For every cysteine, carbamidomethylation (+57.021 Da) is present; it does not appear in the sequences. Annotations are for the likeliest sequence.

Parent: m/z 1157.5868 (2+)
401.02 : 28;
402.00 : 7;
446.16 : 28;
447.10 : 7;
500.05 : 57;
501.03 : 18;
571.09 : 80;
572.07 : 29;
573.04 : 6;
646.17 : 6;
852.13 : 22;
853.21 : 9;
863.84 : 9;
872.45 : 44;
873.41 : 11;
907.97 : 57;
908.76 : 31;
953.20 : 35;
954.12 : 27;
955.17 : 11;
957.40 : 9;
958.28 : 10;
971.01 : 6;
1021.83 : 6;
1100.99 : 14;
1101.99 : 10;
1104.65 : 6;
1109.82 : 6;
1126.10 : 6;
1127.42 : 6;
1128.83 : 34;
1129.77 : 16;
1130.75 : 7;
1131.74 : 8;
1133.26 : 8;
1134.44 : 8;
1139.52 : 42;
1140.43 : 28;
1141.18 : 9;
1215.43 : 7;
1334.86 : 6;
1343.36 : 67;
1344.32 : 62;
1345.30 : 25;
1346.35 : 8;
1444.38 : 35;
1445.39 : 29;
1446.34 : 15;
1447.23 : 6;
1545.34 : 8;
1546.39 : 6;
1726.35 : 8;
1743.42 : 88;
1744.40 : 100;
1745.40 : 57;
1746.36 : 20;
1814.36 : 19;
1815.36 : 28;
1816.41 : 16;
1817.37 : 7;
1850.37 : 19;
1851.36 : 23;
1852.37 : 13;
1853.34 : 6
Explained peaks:
446.16  y4
646.17  y6 +TV
1133.26  y10
1343.36  y12 +PL
1444.38  y13 +T
1743.42  y16 +PTT
872.45  y16^2+
907.97  y17^2+ +A
957.40  y18^2+ +V
1021.83  y19^2+ +E
1100.99  y21^2+ +SA
401.02  b4
500.05  b5 +V
571.09  b6 +A
852.13  b9-H2O
953.20  b10-H2O
402.00  b4 13C
447.10  y4 13C
501.03  b5 13C
572.07  b6 13C
853.21  b9-H2O 13C
954.12  b10-H2O 13C
1344.32  y12 13C
1445.39  y13 13C
1744.40  y16 13C
Matches:
  [Acetyl]-ASAEVAPTTTPLQETETVEVAK (99%)
PTMs: acetylation on the N-terminus | Neutral mass: 2313.159 Da | Residues the ladder does not order: S2-A3, P7-T9, P11-L12, Q13-E16, T17-V18, E19-K22

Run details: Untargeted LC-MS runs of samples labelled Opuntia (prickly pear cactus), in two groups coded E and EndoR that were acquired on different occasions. The enzyme used for digestion was trypsin. Fragmented using CID. Low-resolution MS/MS; allow 0.5 m/z on fragment masses.